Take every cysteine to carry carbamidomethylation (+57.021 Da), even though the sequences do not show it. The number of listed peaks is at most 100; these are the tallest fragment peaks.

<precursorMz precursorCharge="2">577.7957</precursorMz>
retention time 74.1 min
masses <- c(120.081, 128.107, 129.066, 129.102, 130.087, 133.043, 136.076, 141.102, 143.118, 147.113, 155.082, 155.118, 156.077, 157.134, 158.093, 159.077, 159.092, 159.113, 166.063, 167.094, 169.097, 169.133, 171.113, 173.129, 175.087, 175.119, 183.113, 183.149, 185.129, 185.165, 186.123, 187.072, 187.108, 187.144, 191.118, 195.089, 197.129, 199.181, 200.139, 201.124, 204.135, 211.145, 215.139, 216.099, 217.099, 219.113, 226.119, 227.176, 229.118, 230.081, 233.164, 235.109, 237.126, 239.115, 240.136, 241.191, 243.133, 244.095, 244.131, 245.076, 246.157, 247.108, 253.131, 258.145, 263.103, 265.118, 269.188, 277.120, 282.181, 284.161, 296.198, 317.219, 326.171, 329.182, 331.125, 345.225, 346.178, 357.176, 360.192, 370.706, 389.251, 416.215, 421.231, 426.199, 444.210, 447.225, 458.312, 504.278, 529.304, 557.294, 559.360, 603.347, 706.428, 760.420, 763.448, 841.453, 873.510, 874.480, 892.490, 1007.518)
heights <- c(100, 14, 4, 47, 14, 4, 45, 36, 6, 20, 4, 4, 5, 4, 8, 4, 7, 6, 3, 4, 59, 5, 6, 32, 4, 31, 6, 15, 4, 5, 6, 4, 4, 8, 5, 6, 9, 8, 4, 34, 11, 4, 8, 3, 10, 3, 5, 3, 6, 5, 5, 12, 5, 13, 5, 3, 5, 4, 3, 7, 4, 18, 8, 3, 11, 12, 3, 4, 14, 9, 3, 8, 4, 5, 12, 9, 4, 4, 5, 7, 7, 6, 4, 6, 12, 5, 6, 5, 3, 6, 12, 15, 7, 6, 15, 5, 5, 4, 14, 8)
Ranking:
- FDEGFTLGLR (99%)
Molecular formula: C53H79N13O16 | Calculated monoisotopic mass: 1153.5768 Da | Error: +0.1 ppm | Bond coverage: 8 of 9 | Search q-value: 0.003 | Source protein: Outer membrane protein beta-barrel domain-containing protein (TDE_2567, Q73K24) | Location: 23-32 | Precursor neutral mass: 1153.577 Da | Peptide ends: one end was not made by the enzyme | Residues the ladder does not order: G8-L9
Fragment ions: imm(F) (120.081); y1 (175.119); y7 (763.448); y8 (892.490); a2 (235.109); y5 (559.360); b2 (263.103); y3 (345.225); y9 (1007.518); y1-NH3 (158.093); y6 (706.428); y4 (458.312); y8-H2O (874.480)

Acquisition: The sample was obtained from Treponema denticola ATCC 35405. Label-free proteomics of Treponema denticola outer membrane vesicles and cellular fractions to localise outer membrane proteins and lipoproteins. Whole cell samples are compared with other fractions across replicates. The sample: strain: ATCC 35405. The proteins had been digested by trypsin. MS2 spectra: HCD, acquired on Q Exactive.